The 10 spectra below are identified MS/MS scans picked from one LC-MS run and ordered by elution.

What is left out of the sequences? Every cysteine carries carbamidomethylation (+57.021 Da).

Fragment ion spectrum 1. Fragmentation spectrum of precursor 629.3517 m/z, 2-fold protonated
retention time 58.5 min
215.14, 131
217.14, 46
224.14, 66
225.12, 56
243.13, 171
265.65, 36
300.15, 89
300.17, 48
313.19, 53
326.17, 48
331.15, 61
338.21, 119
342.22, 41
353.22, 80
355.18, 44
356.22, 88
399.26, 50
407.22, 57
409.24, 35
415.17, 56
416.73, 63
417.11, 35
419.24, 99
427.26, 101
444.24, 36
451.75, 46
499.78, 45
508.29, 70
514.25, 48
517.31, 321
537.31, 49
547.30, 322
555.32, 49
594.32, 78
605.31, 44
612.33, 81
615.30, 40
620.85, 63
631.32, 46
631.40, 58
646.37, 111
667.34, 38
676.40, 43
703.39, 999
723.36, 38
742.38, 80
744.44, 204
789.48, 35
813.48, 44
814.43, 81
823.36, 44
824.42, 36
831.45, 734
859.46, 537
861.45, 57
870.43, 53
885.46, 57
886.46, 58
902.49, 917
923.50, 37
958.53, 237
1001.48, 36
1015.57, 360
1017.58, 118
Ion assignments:
* 419.24 = y3
* 547.30 = y4
* 646.37 = y5
* 703.39 = y6
* 831.45 = y7
* 902.49 = y8
* 451.75 = y8++
* 1015.57 = y9
* 508.29 = y9++
* 243.13 = b2
* 356.22 = b3
* 427.26 = b4
* 555.32 = b5
* 612.33 = b6
* 814.43 = y7-NH3
* 885.46 = y8-NH3
* 499.78 = y9-NH3++
* 225.12 = b2-H2O
* 338.21 = b3-H2O
* 409.24 = b4-H2O
* 537.31 = b5-H2O
* 594.32 = b6-H2O
* 215.14 = a2
* 620.85 = parent-NH3++
* 313.19 = internal LAQ
* 886.46 = y8-NH3 isotope
Candidate sequences:
1. ELLAQGVQMIR	99%
Elemental formula: C54H96N16O16S; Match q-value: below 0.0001

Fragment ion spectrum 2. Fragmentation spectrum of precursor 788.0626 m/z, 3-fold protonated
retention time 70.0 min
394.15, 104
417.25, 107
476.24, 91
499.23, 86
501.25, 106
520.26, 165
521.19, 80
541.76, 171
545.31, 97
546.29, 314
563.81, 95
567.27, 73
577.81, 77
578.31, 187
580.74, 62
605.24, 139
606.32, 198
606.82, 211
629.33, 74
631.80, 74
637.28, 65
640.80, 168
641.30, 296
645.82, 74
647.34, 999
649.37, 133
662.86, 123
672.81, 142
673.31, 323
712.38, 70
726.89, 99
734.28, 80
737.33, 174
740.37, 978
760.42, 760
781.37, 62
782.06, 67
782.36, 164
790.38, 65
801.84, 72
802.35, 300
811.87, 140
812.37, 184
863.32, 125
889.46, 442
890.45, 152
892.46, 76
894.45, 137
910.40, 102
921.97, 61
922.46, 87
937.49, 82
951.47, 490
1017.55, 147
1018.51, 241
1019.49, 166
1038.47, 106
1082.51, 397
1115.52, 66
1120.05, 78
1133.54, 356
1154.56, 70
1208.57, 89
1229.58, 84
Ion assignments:
* 520.26 = y5
* 782.36 = y7
* 910.40 = y9
* 1038.47 = y10
* 1208.57 = y12
* 673.31 = y13++
* 1017.55 = b8
* 577.81 = b9++
* 606.32 = b10++
* 662.86 = b11++
* 726.89 = b12++
* 921.97 = b16++
* 1133.54 = y11-H2O
* 567.27 = y11-H2O++
* 782.06 = parent-H2O+++
* 606.82 = b10++ isotope
Candidate sequences:
1. WRYPSLTLHGIQGAFDGVGCK	90%
Elemental formula: C107H160N30O29S; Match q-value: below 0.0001

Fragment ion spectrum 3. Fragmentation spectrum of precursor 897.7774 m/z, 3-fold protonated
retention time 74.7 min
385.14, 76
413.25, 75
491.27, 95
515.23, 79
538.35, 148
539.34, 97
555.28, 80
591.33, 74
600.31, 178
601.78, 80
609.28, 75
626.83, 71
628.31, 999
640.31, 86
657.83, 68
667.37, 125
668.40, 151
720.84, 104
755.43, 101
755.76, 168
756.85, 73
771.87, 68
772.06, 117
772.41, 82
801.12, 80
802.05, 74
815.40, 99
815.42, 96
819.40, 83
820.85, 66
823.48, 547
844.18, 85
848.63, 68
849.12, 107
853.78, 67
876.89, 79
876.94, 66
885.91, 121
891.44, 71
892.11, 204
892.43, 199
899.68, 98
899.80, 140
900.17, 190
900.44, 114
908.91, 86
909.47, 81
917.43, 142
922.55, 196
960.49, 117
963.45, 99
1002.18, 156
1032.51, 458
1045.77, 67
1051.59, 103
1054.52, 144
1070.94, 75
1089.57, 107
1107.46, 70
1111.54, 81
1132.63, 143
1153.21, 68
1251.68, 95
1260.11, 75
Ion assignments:
* 538.35 = y4
* 823.48 = y7
* 922.55 = y8
* 1051.59 = y9
* 1251.68 = y11
* 819.40 = y15++
* 1032.51 = y19++
* 772.06 = y21+++
* 515.23 = b4
* 628.31 = b5
* 1054.52 = b9
* 1111.54 = b10
* 720.84 = b13++
* 963.45 = b18++
* 892.11 = parent-NH3+++
* 555.28 = internal PSEIGA
Candidate sequences:
1. TFEHLPSEIGAEEAEEVGVEHLLR	90%
Elemental formula: C118H183N31O41; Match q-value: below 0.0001

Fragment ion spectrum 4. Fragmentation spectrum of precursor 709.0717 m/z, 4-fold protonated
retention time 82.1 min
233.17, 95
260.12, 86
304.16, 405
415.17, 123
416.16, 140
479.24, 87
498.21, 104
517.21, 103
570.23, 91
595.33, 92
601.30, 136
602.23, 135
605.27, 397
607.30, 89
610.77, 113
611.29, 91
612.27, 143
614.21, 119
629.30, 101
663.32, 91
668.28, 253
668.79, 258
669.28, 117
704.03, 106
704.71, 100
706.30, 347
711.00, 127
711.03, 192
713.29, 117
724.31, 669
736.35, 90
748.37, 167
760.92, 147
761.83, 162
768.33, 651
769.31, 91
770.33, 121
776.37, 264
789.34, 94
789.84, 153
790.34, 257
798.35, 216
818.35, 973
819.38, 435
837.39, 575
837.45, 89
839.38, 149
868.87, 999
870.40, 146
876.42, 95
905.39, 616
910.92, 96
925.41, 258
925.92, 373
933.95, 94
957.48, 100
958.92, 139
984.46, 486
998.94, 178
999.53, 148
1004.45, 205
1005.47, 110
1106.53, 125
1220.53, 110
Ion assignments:
* 304.16 = y2
* 605.27 = y4
* 768.33 = y5
* 905.39 = y6
* 1004.45 = y7
* 1220.53 = y9
* 610.77 = y9++
* 668.28 = y10++
* 789.84 = y12++
* 818.35 = y13++
* 868.87 = y14++
* 925.41 = y15++
* 998.94 = y16++
* 724.31 = b7
* 837.39 = b8
* 984.46 = b9
* 706.30 = b7-H2O
* 819.38 = b8-H2O
* 415.17 = internal PGME
* 602.23 = internal HYWD
* 668.79 = y10++ isotope
* 790.34 = y12++ isotope
Candidate sequences:
1. AHPGMETLFLTGGWDDTVHYWDER	99%
Elemental formula: C128H177N33O39S; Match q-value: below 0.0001

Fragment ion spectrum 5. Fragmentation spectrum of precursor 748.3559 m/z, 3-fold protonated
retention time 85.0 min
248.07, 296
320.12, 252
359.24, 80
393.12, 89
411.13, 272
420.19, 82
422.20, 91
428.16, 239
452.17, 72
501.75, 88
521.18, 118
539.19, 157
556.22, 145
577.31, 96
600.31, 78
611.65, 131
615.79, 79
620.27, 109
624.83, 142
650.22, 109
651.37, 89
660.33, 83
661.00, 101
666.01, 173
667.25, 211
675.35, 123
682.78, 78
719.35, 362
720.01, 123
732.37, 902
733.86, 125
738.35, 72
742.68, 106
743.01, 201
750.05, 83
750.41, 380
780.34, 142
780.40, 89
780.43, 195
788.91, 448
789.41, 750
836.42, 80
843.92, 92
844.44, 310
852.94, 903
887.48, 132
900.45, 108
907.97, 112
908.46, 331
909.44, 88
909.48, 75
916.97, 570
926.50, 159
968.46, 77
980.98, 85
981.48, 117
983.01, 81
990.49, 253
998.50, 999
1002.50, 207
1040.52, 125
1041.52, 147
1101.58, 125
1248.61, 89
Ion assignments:
* 359.24 = y3
* 750.41 = y6
* 887.48 = y7
* 1002.50 = y8
* 501.75 = y8++
* 1101.58 = y9
* 624.83 = y10++
* 675.35 = y11++
* 732.37 = y12++
* 788.91 = y13++
* 852.94 = y14++
* 916.97 = y15++
* 611.65 = y15+++
* 998.50 = y16++
* 666.01 = y16+++
* 719.35 = y17+++
* 248.07 = b2
* 411.13 = b3
* 539.19 = b4
* 667.25 = b5
* 780.34 = b6
* 780.40 = y13-NH3++
* 843.92 = y14-H2O++
* 907.97 = y15-H2O++
* 908.46 = y15-NH3++
* 393.12 = b3-H2O
* 521.18 = b4-H2O
* 650.22 = b5-NH3
* 742.68 = parent-NH3+++
* 420.19 = internal YQQ
* 743.01 = parent-NH3+++ isotope
* 789.41 = y13++ isotope
Candidate sequences:
1. SCYQQLNTFVDHYLDALR	99%
Elemental formula: C99H147N27O31S; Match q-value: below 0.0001

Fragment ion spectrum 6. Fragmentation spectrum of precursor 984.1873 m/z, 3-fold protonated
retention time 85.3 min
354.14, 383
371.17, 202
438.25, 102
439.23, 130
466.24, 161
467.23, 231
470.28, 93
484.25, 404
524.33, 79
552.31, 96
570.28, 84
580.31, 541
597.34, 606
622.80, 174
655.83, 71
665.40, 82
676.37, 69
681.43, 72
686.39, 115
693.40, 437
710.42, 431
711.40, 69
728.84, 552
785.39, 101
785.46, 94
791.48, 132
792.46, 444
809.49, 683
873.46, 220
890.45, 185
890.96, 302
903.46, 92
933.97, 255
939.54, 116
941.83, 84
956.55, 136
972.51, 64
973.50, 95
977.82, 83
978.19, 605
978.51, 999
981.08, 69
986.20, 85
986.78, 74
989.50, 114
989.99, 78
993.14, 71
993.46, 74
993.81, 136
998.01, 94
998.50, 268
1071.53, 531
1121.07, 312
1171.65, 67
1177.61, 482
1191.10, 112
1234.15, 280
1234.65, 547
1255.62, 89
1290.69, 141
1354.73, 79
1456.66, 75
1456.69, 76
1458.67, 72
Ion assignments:
* 524.33 = y4
* 873.46 = y7
* 622.80 = y10++
* 1456.69 = y12
* 728.84 = y12++
* 785.39 = y13++
* 890.45 = y15++
* 933.97 = y16++
* 998.01 = y17++
* 1071.53 = y18++
* 1121.07 = y19++
* 1177.61 = y20++
* 1234.15 = y21++
* 1290.69 = y22++
* 1354.73 = y23++
* 989.50 = y17-NH3++
* 470.28 = b8-NH3++
* 978.19 = parent-H2O+++
* 978.51 = parent-NH3+++
* 1234.65 = y21++ isotope
Candidate sequences:
1. QNKIIIVFQSPLLPDNQEYGEHLVR	90%
Elemental formula: C134H212N36O39; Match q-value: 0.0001

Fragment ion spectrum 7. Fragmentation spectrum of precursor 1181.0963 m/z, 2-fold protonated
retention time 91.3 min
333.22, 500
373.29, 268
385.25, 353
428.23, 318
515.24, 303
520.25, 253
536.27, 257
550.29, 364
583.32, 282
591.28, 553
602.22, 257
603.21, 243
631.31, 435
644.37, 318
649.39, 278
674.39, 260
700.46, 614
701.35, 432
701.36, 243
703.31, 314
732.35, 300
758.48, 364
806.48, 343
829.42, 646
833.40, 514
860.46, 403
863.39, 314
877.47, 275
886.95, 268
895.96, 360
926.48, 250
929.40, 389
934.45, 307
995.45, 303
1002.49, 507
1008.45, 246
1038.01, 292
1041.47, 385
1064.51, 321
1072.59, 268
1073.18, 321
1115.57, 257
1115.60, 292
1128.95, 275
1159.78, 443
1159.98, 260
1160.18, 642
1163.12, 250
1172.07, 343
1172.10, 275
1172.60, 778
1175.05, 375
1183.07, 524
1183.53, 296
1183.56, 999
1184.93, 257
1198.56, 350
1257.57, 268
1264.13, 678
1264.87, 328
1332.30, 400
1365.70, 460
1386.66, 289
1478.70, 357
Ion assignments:
* 373.29 = y3
* 700.46 = y6
* 1072.59 = y9
* 591.28 = b5
* 833.40 = b7
* 934.45 = b8
* 1386.66 = b12
* 1064.51 = b9-NH3
* 1172.10 = parent-H2O++
* 1172.60 = parent-NH3++
Candidate sequences:
1. EAYLNEITFHAPCDVIDLLK	90%
Elemental formula: C107H165N25O33S; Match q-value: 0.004

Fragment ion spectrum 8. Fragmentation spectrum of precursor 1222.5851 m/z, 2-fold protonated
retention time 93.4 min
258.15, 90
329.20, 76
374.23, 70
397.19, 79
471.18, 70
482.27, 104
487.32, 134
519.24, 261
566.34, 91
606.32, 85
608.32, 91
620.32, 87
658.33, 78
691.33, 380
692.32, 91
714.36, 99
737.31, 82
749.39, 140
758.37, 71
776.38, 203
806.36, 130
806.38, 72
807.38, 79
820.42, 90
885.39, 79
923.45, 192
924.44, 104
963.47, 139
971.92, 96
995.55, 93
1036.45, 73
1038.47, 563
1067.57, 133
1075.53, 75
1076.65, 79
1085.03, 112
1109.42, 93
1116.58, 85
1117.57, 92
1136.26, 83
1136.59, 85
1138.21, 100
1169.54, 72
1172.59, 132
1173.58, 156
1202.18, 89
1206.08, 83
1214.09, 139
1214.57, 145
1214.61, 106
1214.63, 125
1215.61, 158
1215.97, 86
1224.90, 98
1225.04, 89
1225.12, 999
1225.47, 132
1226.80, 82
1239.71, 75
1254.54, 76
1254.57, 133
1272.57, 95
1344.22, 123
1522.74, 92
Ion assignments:
* 691.33 = y5
* 806.36 = y6
* 1172.59 = y10
* 963.47 = y16++
* 519.24 = b4
* 776.38 = b6
* 923.45 = b7
* 1038.47 = b8
* 1272.57 = b10
* 1075.53 = y18-H2O++
* 758.37 = b6-H2O
* 1254.57 = b10-H2O
* 1214.09 = parent-NH3++
* 1173.58 = y10 isotope
Candidate sequences:
1. FELEKEFDSFGPLVDCWVAR	90%
Elemental formula: C113H162N26O33S; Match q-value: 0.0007

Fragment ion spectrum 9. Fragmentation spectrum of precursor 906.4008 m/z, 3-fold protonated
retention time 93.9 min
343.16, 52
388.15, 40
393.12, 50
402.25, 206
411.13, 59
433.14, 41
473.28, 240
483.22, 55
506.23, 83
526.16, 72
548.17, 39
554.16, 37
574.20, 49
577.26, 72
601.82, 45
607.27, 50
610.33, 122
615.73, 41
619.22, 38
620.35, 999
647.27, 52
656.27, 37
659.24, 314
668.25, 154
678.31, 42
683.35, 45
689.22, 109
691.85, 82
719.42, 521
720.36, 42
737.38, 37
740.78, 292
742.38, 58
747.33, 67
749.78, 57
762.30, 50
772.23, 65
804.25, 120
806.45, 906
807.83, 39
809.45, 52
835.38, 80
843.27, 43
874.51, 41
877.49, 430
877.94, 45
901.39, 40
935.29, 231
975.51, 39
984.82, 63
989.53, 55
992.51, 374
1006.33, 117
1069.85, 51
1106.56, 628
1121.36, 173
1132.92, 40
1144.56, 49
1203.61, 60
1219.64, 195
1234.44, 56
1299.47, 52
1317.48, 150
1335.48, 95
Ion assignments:
* 402.25 = y3
* 473.28 = y4
* 620.35 = y5
* 719.42 = y6
* 806.45 = y7
* 877.49 = y8
* 992.51 = y9
* 1106.56 = y10
* 1219.64 = y11
* 610.33 = y11++
* 691.85 = y12++
* 742.38 = y13++
* 411.13 = b3
* 574.20 = b4
* 689.22 = b5
* 804.25 = b6
* 935.29 = b7
* 1006.33 = b8
* 1121.36 = b9
* 1234.44 = b10
* 1335.48 = b11
* 601.82 = y11-NH3++
* 683.35 = y12-NH3++
* 393.12 = b3-H2O
* 1317.48 = b11-H2O
* 343.16 = internal LND
* 388.15 = internal NDAS
* 433.14 = internal DDMA
* 506.23 = internal YLND
* 526.16 = internal SCYD
Candidate sequences:
1. YSCYDDMADLTYLNDASVFANLR	99%
Elemental formula: C118H173N29O41S2; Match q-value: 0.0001

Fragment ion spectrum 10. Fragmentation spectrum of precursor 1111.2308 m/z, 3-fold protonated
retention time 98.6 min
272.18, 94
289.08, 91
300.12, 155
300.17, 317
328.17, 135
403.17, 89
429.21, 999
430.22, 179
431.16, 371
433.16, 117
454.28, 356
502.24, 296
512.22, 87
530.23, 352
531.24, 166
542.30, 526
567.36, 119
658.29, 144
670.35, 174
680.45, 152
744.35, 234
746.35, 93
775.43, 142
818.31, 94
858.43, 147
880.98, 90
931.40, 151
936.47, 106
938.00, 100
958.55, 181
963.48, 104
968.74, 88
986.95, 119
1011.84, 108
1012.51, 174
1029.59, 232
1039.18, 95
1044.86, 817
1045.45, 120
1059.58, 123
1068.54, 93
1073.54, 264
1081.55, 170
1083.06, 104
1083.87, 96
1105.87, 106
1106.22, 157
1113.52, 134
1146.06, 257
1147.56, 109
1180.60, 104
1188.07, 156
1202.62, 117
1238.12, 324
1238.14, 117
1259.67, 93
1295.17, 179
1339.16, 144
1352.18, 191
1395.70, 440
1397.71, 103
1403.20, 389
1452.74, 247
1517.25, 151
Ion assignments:
* 454.28 = y4
* 567.36 = y5
* 680.45 = y6
* 958.55 = y8
* 1029.59 = y9
* 938.00 = y16++
* 1180.60 = y21++
* 1238.12 = y22++
* 1352.18 = y24++
* 1395.70 = y25++
* 300.17 = b2
* 429.21 = b3
* 542.30 = b4
* 744.35 = b6
* 272.18 = a2
Candidate sequences:
1. IWELSDIDEDGALDRNEFAIAMFLIHGLK	90%
Elemental formula: C151H231N37O46S; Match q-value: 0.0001
Another precursor seems to contribute: SDPMVQCIIEESGEHIVAGAGELHLEICLK (3+, m/z 1112.21): b3 300.12, b4 431.16, b5 530.23, b6 658.29, y6 775.43, b8 931.40

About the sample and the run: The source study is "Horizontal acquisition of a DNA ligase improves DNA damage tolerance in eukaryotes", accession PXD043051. The biological source of the sample is Adineta vaga. Conditions of this sample: material: whole animal soluble protein extract. Digested with trypsin. Acquisition was done on timsTOF Pro.